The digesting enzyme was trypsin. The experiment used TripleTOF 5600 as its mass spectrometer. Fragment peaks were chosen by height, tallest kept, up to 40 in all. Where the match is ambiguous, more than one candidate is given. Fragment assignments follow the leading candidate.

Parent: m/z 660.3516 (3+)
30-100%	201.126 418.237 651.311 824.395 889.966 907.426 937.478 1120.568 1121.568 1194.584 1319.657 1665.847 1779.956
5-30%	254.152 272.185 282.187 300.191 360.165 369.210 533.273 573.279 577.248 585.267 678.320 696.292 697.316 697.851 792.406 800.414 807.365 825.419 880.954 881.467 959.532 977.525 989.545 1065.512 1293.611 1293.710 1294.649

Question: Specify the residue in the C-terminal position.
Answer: K, that is, lysine.

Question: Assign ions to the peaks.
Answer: 418.237 = y3; 533.273 = y4; 824.395 = y6; 937.478 = y7; 1065.512 = y8; 1194.584 = y9; 697.851 = y11^2+; 1665.847 = y14; 889.966 = y15^2+; 201.126 = b2; 807.365 = y6-NH3; 880.954 = y15-H2O^2+; 881.467 = y15-NH3^2+

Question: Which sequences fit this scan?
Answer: SILGTLTVEQIYQDRDK
Confidence in the match: 99%

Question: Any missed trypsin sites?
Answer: Count: 1. Location: after R15.

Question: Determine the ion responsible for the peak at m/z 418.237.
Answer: Identity of m/z 418.237: y3 - the last 3 residues (RDK), charge 1+.

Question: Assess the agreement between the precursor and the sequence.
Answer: Error in ppm: -2.1 (calculated m/z 660.3530).